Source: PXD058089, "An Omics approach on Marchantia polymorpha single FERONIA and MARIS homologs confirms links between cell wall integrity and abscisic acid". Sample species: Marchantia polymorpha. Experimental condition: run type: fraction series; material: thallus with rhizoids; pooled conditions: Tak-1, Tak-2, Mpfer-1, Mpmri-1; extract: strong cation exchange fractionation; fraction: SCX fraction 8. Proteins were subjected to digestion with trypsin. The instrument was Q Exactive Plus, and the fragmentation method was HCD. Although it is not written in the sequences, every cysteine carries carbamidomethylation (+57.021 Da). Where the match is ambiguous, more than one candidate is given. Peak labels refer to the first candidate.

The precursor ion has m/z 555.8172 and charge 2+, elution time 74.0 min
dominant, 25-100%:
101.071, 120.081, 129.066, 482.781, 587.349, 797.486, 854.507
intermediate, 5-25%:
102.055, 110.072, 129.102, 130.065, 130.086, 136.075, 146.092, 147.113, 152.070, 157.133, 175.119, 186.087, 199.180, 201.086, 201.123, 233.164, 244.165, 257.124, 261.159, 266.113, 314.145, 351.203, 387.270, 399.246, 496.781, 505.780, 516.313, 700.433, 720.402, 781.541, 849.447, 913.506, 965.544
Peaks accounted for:
| m/z | ion |
|---|---|
| 175.119 | y(1) +R |
| 387.270 | y(3) +LV |
| 516.313 | y(4) +E |
| 587.349 | y(5) +A |
| 700.433 | y(6) +L |
| 797.486 | y(7) +P |
| 399.246 | y(7)^2 |
| 854.507 | y(8) +G |
| 129.066 | b(2) +GA |
| 257.124 | b(3) +Q |
| 314.145 | b(4) +G |
| 965.544 | y(9)-NH3 |
| 482.781 | y(9)-H2O^2 |
| 101.071 | a(2) |
| 186.087 | int QG |
| 201.086 | int AE |
| 102.055 | imm E |
What it could be:
1. GAQGPLAELVR, 0.99
Theoretical neutral mass: 1109.6193 Da
Precursor mass error: +0.5 ppm
Bonds covered: 8 of 10
Neutral mass: 1109.620 Da
Residues the ladder does not order: G1-A2, L9-V10